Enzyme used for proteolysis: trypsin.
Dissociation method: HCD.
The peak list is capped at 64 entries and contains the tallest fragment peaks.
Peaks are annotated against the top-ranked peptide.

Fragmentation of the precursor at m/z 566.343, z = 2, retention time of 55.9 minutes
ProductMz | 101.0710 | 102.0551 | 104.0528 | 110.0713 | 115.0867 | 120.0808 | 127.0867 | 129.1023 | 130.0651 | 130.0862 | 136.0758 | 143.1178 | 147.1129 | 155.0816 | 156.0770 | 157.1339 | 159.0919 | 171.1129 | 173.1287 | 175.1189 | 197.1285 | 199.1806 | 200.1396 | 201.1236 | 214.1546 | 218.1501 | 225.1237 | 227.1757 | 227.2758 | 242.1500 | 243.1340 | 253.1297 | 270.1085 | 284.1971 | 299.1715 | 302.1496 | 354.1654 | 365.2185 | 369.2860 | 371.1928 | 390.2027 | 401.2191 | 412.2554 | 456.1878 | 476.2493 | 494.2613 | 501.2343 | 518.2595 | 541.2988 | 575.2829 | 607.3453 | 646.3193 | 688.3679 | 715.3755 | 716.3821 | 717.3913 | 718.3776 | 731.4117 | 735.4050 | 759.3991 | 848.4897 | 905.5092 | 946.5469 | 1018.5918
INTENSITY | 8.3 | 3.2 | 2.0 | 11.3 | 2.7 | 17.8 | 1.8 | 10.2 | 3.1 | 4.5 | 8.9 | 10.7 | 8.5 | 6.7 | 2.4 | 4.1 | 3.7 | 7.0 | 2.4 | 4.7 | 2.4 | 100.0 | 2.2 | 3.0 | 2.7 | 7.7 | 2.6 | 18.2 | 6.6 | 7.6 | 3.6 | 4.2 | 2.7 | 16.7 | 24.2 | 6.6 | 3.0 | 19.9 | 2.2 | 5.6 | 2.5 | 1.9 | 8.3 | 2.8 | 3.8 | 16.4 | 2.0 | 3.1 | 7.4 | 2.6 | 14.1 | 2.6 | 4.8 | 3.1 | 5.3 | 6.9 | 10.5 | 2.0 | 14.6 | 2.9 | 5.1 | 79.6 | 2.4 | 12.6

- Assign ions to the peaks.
  199.18 a_2; 905.51 y_8; 299.17 GIQ internal; 365.22 y_3; 227.18 b_2; 120.08 imm(F); 284.20 b_3; 494.26 y_4; 735.41 y_6; 607.35 y_5; 1018.59 y_9; 143.12 IG-CO internal; 718.38 y_6-NH3; 129.10 y_1-H2O; 147.11 y_1; 412.26 IGIQ internal; 101.07 imm(Q); 218.15 y_2; 242.15 IQ internal; 171.11 IG internal; 717.39 y_6-H2O; 371.19 QIE internal; 848.49 y_7; 130.09 y_1-NH3; 476.25 y_4-H2O; 243.13 IE internal; 102.06 imm(E); 518.26 QIEF internal; 201.12 y_2-NH3; 214.15 IQ-CO internal; 225.12 IE-H2O internal; 390.20 IEF internal; 200.14 y_2-H2O

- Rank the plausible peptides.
  IIGIQIEFAK, 99%

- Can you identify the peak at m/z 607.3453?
  Assignment for m/z 607.3453: y_5, i.e. the last 5 residues (IEFAK), charge 1+.

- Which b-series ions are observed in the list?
  b2 and b3.